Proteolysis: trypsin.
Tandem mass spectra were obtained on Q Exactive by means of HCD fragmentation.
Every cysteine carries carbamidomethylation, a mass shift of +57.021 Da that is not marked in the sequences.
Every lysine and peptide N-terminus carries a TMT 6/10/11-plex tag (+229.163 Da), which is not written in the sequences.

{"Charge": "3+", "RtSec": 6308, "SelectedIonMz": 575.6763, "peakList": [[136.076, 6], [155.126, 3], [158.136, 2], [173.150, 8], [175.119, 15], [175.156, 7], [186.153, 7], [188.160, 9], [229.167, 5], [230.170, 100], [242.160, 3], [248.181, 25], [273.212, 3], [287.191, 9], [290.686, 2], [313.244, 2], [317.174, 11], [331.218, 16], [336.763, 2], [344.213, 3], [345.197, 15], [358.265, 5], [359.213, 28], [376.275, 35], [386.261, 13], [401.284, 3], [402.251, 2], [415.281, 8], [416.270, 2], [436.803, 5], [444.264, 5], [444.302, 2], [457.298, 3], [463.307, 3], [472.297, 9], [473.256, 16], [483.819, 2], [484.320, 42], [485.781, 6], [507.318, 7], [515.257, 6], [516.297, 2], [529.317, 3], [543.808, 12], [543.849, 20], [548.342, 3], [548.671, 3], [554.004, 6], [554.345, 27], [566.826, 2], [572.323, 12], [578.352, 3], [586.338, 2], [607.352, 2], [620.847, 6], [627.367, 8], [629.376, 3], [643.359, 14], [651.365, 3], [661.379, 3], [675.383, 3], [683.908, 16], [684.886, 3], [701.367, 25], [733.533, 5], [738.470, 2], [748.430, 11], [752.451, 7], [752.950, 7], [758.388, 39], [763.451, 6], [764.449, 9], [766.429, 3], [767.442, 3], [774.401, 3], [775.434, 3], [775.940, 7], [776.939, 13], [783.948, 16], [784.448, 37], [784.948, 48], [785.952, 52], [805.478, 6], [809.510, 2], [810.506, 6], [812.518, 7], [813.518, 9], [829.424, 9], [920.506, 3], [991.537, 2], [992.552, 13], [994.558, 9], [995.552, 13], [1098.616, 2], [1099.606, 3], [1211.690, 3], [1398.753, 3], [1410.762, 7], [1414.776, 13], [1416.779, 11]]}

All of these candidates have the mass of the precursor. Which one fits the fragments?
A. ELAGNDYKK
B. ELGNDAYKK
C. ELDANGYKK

ELGNDAYKK, choice B.

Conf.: near certain, 99%
What each peak is:
| m/z | ion |
|---|---|
| 136.076 | imm. Y |
| 230.170 | cleaved tag |
| 331.218 | a1 |
| 358.265 | y1-H2O |
| 359.213 | b1 |
| 376.275 | y1 |
| 444.302 | a2 |
| 472.297 | b2 |
| 484.320 | y4++ |
| 529.317 | b3 |
| 627.367 | y7++ |
| 643.359 | b4 |
| 675.383 | b8++ |
| 683.908 | y8++ |
| 733.533 | y2 |
| 758.388 | b5 |
| 829.424 | b6 |